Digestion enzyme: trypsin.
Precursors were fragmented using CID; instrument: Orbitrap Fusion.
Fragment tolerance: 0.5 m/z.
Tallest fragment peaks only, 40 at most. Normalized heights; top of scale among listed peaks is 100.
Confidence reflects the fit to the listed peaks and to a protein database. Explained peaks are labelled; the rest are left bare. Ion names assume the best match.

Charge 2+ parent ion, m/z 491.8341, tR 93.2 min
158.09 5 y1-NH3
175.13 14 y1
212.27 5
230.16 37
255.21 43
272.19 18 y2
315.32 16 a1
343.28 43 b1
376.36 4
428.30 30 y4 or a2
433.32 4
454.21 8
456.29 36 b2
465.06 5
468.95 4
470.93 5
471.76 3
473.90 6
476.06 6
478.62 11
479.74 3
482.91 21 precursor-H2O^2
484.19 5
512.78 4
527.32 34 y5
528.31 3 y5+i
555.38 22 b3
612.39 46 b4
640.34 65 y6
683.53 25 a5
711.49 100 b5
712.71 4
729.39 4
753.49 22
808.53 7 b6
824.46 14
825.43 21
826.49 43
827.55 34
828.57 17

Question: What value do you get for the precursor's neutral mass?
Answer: 981.654 Da [(m/z − 1.00728) × 2].

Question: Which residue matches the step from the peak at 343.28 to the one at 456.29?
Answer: The interval measures 113.01 and matches leucine or isoleucine (L/I), residue mass 113.08.

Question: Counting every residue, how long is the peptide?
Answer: Length: 7 residues.

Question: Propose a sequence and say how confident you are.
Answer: (tmt)-LLVGVPR
Reliability: 90%
Could also be: (tmt)-ILVGVPR, 10%

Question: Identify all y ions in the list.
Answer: y1, y2, y5 and y6.

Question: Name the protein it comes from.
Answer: tRNAHis guanylyltransferase (PAPYR_2326, A0ABQ8UR26), residues 213 to 219 (shared; other genes: 1).

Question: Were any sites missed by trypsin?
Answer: Zero missed sites.

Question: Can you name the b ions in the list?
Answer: b1, b2, b3, b4, b5 and b6.